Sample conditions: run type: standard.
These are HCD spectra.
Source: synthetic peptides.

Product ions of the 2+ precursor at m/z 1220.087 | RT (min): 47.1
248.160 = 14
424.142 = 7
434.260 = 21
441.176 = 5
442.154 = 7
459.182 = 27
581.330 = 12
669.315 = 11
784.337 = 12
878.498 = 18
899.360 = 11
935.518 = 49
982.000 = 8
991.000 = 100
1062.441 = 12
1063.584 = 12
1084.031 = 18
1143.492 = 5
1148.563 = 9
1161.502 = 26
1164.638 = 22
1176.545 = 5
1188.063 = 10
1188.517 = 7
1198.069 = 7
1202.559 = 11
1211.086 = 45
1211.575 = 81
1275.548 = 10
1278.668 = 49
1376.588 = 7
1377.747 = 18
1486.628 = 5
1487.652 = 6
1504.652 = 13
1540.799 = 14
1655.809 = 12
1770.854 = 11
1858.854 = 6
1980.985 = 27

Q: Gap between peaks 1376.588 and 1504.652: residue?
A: A difference of 128.064 is observed; it matches glutamine (Q), residue mass 128.059.

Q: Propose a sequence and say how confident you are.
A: SGQGEPLDDYVNTQGPSLFSVTK, confident

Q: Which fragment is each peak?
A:
y2	248.160
y4	434.260
b5-H2O	441.176
b5-NH3	442.154
b5	459.182
y5	581.330
b7	669.315
b8	784.337
y8	878.498
y9	935.518
y18-H2O++	982.000
y18++	991.000
b10	1062.441
y10	1063.584
y20++	1084.031
b11-H2O	1143.492
b11	1161.502
y11	1164.638
p-H2O++	1211.086
p-NH3++	1211.575
b12	1275.548
y12	1278.668
b13	1376.588
y13	1377.747
b14-H2O	1486.628
b14	1504.652
y14	1540.799
y15	1655.809
y16	1770.854
b18	1858.854
y18	1980.985

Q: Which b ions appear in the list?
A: b5, b7, b8, b10, b11, b12, b13, b14 and b18.

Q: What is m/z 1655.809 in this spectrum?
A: At m/z 1655.809 the ion is y15, which denotes the last 15 residues (DYVNTQGPSLFSVTK), charge 1+.